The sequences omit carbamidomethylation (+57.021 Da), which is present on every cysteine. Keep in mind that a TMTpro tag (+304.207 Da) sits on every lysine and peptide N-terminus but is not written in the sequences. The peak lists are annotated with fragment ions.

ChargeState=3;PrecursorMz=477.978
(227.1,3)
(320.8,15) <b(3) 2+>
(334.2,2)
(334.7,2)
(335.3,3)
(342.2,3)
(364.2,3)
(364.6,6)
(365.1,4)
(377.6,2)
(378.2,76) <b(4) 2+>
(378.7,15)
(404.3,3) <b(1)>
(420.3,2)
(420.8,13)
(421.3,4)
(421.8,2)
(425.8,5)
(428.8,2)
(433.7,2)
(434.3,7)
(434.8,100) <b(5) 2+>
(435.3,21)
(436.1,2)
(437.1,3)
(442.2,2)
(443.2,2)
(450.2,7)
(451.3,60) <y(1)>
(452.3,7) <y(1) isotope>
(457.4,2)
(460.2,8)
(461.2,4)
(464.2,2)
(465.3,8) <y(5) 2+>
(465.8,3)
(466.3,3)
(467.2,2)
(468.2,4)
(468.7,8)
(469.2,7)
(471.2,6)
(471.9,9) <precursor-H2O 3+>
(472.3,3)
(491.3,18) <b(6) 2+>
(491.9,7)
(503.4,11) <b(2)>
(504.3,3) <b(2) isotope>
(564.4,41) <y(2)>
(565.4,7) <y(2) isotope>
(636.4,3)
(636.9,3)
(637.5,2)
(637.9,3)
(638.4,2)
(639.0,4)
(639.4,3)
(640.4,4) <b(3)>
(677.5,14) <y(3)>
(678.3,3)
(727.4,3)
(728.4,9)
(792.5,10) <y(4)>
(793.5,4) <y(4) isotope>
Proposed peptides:
* VVHDLIK, 99%
Bond coverage: 6 of 6
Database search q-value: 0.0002

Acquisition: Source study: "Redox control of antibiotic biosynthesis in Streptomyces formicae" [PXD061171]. The specimen is from Streptomyces formicae. Sample details: material: whole-cell biomass; medium: SFM agar; time: 5 days growth. Proteins were subjected to digestion with trypsin. How were the spectra acquired? On Orbitrap Eclipse, using CID. Fragment m/z values are accurate only to about 0.5.